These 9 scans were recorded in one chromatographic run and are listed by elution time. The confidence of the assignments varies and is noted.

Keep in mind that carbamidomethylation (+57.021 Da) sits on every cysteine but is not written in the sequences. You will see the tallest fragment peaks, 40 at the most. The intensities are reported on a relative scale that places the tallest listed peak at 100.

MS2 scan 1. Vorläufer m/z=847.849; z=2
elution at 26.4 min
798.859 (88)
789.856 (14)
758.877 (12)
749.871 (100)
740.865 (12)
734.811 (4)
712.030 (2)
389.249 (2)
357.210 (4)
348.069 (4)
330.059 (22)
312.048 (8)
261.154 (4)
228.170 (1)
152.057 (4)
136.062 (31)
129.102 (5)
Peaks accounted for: y1-H2O = 129.102, b2 = 228.170, y3 = 261.154, b3 = 357.210, y4 = 389.249, y13-H3PO4²⁺ = 734.811, prec-H3PO4²⁺ = 798.859
Top candidate: KVELS[Phospho]ES[Phospho]EEDKGGK, 90%
Chemical formula: C63H109N17O33P2
Calculated monoisotopic mass: 1693.6849 Da
Cleavages seen: 4 of 13
Protein match: Serine/arginine repetitive matrix protein 1 (SRRM1, Q8IYB3)
Species: Homo sapiens

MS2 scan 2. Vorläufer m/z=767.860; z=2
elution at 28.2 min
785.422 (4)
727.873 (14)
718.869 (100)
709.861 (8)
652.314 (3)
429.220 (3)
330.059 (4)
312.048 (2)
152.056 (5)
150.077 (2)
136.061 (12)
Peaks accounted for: b5 = 429.220, b8-H3PO4 = 652.314, prec-H3PO4²⁺ = 718.869, y8 = 785.422
Top candidate: SAGGRPGS[Phospho]GPQLGTGR, 55%; or another sequence or form, 45%

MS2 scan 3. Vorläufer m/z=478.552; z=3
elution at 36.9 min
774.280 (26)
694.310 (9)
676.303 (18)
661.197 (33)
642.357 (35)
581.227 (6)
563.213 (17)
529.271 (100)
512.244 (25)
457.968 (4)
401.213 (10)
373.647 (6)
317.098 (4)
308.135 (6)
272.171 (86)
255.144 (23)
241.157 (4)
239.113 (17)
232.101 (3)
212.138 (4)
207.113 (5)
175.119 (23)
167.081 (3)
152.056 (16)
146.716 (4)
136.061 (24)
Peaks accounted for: y1 = 175.119, b2 = 239.113, y2-NH3 = 255.144, y2 = 272.171, b3-H3PO4 = 308.135, y3 = 401.213, y4-NH3 = 512.244, y4 = 529.271, b6-H3PO4 = 581.227, y5 = 642.357, b6-H2O = 661.197, b7-H3PO4 = 694.310, b7-H2O = 774.280
Top candidate: THS[Phospho]EGSLLQEPR, 95%
Chemical formula: C56H93N18O24P
Calculated monoisotopic mass: 1432.6348 Da
Cleavages seen: 6 of 11
Protein match: Regulator of G-protein signaling 3 (RGS3, P49796)
Species: Homo sapiens

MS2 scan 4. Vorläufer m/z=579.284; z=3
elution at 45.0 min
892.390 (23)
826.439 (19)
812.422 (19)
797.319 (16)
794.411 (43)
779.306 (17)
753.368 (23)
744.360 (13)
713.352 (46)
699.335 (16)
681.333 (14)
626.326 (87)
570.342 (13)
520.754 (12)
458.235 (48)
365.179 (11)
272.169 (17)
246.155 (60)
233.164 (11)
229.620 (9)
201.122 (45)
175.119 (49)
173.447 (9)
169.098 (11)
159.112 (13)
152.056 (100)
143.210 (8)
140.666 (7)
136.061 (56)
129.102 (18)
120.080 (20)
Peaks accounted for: int. PA = 169.098, y1 = 175.119, int. LS = 201.122, y4²⁺ = 229.620, y2 = 246.155, y4 = 458.235, y6 = 626.326, b7-H3PO4 = 699.335, y7 = 713.352, b7-H2O = 779.306, b7 = 797.319, b8-H3PO4 = 812.422, y8 = 826.439, b8-H2O = 892.390
Top candidate: RALSS[Phospho]DSILSPAPDAR, 45%; or RALS[Phospho]SDSILSPAPDAR, 40%
Protein match: Mitotic interactor and substrate of PLK1 (MISP, Q8IVT2)
Species: Homo sapiens

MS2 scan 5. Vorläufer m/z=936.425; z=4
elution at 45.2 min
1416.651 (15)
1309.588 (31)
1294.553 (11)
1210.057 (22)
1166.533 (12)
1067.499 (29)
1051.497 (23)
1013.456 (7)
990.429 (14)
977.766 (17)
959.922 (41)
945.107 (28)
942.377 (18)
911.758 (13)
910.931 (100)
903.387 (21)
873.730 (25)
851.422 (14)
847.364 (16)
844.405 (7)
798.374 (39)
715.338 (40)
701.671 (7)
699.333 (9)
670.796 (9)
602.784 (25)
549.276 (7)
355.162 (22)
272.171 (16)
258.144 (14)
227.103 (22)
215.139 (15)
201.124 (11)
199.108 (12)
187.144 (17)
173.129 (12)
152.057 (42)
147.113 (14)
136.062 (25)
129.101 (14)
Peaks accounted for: y1-H2O = 129.101, y1 = 147.113, a2 = 173.129, int. IT-CO = 187.144, int. PE-CO = 199.108, b2 = 201.124, int. IT = 215.139, int. PE = 227.103, y2-NH3 = 258.144, int. PEQ = 355.162, y10²⁺ = 602.784, b7 = 699.333, y12²⁺ = 715.338, y14-H3PO4²⁺ = 798.374, y14²⁺ = 847.364, y7 = 851.422, y17-H3PO4²⁺ = 910.931, y17²⁺ = 959.922, y27³⁺ = 977.766, y9 = 1067.499, y22-H3PO4²⁺ = 1166.533, y23-H3PO4²⁺ = 1210.057, y24²⁺ = 1294.553
Top candidate: LSSGPEQITLEASSTEGHPGAPS[Phospho]PQHTDQTEAFQK, 90%
Chemical formula: C155H241N44O62P
Calculated monoisotopic mass: 3741.6796 Da
Cleavages seen: 11 of 34
Protein match: Pyridoxal-dependent decarboxylase domain-containing protein 1 (PDXDC1, Q6P996)
Species: Homo sapiens

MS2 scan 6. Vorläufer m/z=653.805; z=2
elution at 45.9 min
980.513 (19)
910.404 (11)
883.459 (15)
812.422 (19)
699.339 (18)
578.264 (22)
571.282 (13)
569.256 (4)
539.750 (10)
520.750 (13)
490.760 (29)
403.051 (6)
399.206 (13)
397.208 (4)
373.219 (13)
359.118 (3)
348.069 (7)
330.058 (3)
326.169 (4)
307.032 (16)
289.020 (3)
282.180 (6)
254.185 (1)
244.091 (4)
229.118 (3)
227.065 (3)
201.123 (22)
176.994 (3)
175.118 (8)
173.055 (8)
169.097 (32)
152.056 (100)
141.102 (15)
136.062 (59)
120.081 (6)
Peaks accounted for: y1 = 175.118, a2 = 201.123, b2 = 229.118, int. LPA = 282.180, b3 = 326.169, y3 = 373.219, b4 = 397.208, y9-H3PO4²⁺ = 490.760, y9²⁺ = 539.750, y5-H3PO4 = 571.282, y6-H3PO4 = 699.339, y7-H3PO4 = 812.422, y8-H3PO4 = 883.459, y7 = 910.404, y9-H3PO4 = 980.513
Top candidate: DLPAIQES[Phospho]PTR, 99%
Chemical formula: C52H88N15O22P
Calculated monoisotopic mass: 1305.5966 Da
Cleavages seen: 5 of 10
Protein match: Regulator of G-protein signaling 3 (RGS3, P49796)
Species: Homo sapiens

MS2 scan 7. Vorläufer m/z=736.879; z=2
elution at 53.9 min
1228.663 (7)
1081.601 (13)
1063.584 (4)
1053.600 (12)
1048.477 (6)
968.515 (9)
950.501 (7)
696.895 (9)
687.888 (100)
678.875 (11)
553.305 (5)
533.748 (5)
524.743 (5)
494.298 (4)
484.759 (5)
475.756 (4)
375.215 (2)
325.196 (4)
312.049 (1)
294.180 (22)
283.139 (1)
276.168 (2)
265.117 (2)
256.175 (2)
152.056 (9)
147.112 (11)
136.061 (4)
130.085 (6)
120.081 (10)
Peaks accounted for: immonium F = 120.081, y1-NH3 = 130.085, y1 = 147.112, b2 = 256.175, y2-H2O = 276.168, y2 = 294.180, b3-H3PO4 = 325.196, b9-H3PO4²⁺ = 484.759, y4 = 494.298, b9-H2O²⁺ = 524.743, b9²⁺ = 533.748, b5-H3PO4 = 553.305, prec-H3PO4²⁺ = 687.888, b9-H3PO4 = 968.515, b9-H2O = 1048.477, b10-H3PO4 = 1081.601, b11-H3PO4 = 1228.663
Top candidate: RVS[Phospho]VELTNSLFK, 98%
Chemical formula: C62H106N17O22P
Calculated monoisotopic mass: 1471.7436 Da
Cleavages seen: 5 of 11
Protein match: Junction plakoglobin (JUP, P14923)
Species: Homo sapiens

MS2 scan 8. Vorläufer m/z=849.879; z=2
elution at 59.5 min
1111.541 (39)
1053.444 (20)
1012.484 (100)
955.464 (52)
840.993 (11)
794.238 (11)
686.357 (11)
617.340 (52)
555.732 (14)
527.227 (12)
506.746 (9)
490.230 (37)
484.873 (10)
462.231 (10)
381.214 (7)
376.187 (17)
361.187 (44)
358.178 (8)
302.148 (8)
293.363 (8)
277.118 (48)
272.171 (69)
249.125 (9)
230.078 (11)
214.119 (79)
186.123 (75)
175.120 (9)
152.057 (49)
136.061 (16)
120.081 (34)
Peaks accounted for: immonium F = 120.081, y1 = 175.120, a2 = 186.123, b2 = 214.119, int. TF = 249.125, y2 = 272.171, int. FE = 277.118, int. VFE-H2O = 358.178, b3 = 361.187, int. VFE = 376.187, b4 = 490.230, y10-H3PO4²⁺ = 506.746, y9²⁺ = 527.227, y10²⁺ = 555.732, y5 = 617.340, y6-H3PO4 = 686.357, y9-H3PO4 = 955.464, y10-H3PO4 = 1012.484, y9 = 1053.444, y11-H3PO4 = 1111.541
Top candidate: NVFEVGPGDS[Phospho]PTFPR, 99%
Chemical formula: C73H108N19O26P
Calculated monoisotopic mass: 1697.7451 Da
Cleavages seen: 8 of 14
Protein match: Mitogen-activated protein kinase kinase kinase 11 (MAP3K11, Q16584)
Species: Homo sapiens

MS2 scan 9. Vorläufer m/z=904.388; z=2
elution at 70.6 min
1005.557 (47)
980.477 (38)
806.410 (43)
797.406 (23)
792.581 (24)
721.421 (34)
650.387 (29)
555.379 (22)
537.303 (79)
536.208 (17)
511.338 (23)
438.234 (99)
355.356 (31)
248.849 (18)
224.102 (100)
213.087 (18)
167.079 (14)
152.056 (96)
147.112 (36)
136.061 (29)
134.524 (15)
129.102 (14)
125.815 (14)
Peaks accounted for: y1-H2O = 129.102, y1 = 147.112, b2-H3PO4 = 167.079, b3-H3PO4 = 224.102, y4 = 438.234, y5 = 537.303, y6 = 650.387, y7 = 721.421, y10 = 1005.557
Top candidate: S[Phospho]PGGGS[Phospho]EANGLALVSGFK, 90%
Chemical formula: C71H116N20O31P2
Calculated monoisotopic mass: 1806.7591 Da
Cleavages seen: 6 of 17
Protein match: Tight junction protein ZO-3 (TJP3, O95049)
Species: Homo sapiens

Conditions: Organism(s): Homo sapiens. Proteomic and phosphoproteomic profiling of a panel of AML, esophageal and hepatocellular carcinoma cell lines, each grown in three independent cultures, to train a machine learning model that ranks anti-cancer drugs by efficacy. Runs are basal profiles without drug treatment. Conditions of this sample: material: cancer cell line. Proteolytic enzyme: trypsin. Tandem mass spectra were obtained on Q Exactive Plus.